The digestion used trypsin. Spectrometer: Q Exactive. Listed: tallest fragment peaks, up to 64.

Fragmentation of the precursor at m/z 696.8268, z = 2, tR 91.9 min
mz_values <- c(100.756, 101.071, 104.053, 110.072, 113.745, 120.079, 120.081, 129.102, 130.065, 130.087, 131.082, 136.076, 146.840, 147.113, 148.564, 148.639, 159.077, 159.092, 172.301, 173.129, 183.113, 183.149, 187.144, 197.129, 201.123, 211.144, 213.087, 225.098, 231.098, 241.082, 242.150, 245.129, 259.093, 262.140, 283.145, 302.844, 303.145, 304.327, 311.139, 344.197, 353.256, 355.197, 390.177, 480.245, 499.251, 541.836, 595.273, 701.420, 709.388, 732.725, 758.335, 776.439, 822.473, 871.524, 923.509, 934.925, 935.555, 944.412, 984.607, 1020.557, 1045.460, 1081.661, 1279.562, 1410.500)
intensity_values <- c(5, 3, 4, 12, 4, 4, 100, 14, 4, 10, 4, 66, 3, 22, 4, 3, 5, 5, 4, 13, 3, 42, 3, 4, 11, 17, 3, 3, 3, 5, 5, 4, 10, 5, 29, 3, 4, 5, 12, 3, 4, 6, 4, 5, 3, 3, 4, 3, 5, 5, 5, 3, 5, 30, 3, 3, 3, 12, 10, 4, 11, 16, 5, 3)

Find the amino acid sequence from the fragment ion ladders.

The uncharged mass of the precursor at m/z 696.8268 (2+) is 1391.639 Da.

y series, C-terminal residue first, counted from water plus a proton (19.018):
y1 147.113: +128.095 = K
y2 262.140: +115.027 = D
y4 480.245: +218.105 = a gap consistent with A + F
y5 595.273: +115.028 = D
y6 758.335: +163.062 = Y
y7 944.412: +186.077 = W
y8 1045.460: +101.048 = T
y10 1279.562: +234.102 = a gap consistent with A + Y, or F + S, or H + P
Beyond the last y ion, up to the whole peptide (MH+): 113.08 = L/I

That gives L(234.102 Da)TWYD(218.105 Da)DK; these steps do not settle the rest. Each L may be isoleucine.

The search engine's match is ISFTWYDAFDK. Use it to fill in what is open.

SF accounts for the 234.102 gap (calc. 234.100).
AF accounts for the 218.105 gap (calc. 218.106).
Total: 1391.640 Da calculated, 1391.639 Da from the precursor.

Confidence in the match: high, 99%
Interpreted peaks: 120.081: Imm-F; 136.076: Imm-Y; 147.113: y1; 129.102: y1-18; 173.129: a2; 944.412: y7; 201.123: b2; 1045.460: y8; 130.087: y1-17; 480.245: y4; 159.092: Imm-W; 758.335: y6; 1279.562: y10; 262.140: y2; 595.273: y5; 183.113: b2-18
Further peaks fit a co-eluting peptide: YFPLGLQEALLK (2+), giving 311.139: b2; 701.420: y6; 871.524: y8; 984.607: y9; 1081.661: y10